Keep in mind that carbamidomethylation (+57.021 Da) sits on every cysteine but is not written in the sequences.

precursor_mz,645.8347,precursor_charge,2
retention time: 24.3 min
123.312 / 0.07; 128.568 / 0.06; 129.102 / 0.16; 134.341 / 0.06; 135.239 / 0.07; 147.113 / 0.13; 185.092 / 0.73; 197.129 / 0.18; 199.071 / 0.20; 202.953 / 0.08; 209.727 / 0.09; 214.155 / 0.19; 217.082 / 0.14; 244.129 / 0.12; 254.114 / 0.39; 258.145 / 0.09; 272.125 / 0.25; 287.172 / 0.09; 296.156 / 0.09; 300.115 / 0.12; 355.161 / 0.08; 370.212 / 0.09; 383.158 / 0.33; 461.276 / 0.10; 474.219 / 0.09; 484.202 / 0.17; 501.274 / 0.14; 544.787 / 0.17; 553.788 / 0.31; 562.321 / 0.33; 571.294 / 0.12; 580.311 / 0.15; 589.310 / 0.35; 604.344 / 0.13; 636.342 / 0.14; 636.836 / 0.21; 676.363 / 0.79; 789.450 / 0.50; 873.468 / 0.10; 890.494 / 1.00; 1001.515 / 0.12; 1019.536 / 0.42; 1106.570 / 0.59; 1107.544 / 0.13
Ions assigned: 147.113: y1 | 461.276: y4 | 562.321: y5 | 676.363: y6 | 789.450: y7 | 890.494: y8 | 1019.536: y9 | 1106.570: y10 | 553.788: y10 2+ | 589.310: y11 2+ | 185.092: b2 | 272.125: b3 | 129.102: y1-H2O | 258.145: y2-H2O | 873.468: y8-NH3 | 544.787: y10-H2O 2+ | 254.114: b3-H2O | 383.158: b4-H2O | 484.202: b5-H2O | 244.129: a3 | 199.071: int(SE-H2O) | 217.082: int(SE) | 287.172: int(TGK)
Candidate: (+42.01)-AASETLNTGKEK
Assignment confidence: confident
Chemical formula: C53H91N15O22
Explained intensity: 76%
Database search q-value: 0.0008
Measured neutral mass: 1289.655 Da
Residues the ladder does not order: G9-E11

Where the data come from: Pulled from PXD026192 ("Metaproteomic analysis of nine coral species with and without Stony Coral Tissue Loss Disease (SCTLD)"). Sample conditions: organism: Colpophyllia natans; material: coral nubbin (tissue with skeleton). The peptides result from digestion with trypsin. MS/MS acquired on Orbitrap Fusion Lumos.